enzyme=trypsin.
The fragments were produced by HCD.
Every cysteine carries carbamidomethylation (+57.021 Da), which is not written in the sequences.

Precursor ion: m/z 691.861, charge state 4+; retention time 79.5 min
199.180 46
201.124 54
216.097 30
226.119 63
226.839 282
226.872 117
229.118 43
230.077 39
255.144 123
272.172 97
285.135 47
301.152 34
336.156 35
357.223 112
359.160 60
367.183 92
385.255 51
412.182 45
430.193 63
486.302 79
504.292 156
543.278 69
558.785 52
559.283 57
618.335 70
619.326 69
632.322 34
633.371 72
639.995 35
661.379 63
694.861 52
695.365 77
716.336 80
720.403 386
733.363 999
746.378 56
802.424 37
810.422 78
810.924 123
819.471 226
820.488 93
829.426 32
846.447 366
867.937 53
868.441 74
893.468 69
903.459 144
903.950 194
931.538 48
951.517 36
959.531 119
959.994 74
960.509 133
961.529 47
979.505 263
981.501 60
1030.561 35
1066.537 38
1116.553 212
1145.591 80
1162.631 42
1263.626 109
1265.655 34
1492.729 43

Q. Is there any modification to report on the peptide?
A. No, nothing to report.

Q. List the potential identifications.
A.
1. RSLFNDLIADKDLFHCVSFTLPR (99%)

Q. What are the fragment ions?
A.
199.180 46 ?
201.124 54 internal SL
216.097 30 ?
226.119 63 ?
226.839 282 ?
226.872 117 ?
229.118 43 internal DL
230.077 39 internal ND
255.144 123 y2-NH3
272.172 97 y2
285.135 47 internal FH
301.152 34 ?
336.156 35 internal SFT
357.223 112 b3
359.160 60 ?
367.183 92 b6(2+)
385.255 51 y3
412.182 45 ?
430.193 63 internal ADKD
486.302 79 y4
504.292 156 b4
543.278 69 ?
558.785 52 y9(2+)
559.283 57 y9(2+) M+1
618.335 70 b5
619.326 69 ?
632.322 34 y10(2+)
633.371 72 y5
639.995 35 ?
661.379 63 ?
694.861 52 b12(2+)
695.365 77 b12(2+) M+1
716.336 80 b6-NH3
720.403 386 y6
733.363 999 b6
746.378 56 y12(2+)
802.424 37 ?
810.422 78 y13(2+)
810.924 123 y13(2+) M+1
819.471 226 y7
820.488 93 ?
829.426 32 b7-NH3
846.447 366 b7
867.937 53 y14(2+)
868.441 74 y14(2+) M+1
893.468 69 b15(2+)
903.459 144 y15(2+)
903.950 194 ?
931.538 48 a8
951.517 36 ?
959.531 119 b8
959.994 74 y16(2+)
960.509 133 ?
961.529 47 ?
979.505 263 y8
981.501 60 ?
1030.561 35 b9
1066.537 38 b18(2+)
1116.553 212 y9
1145.591 80 b10
1162.631 42 ?
1263.626 109 y10
1265.655 34 ?
1492.729 43 ?

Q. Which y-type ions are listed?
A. y2, y3, y4, y5, y6, y7, y8, y9, y10, y12, y13, y14, y15 and y16.

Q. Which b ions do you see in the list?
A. b3, b4, b5, b6, b7, b8, b9, b10, b12, b15 and b18.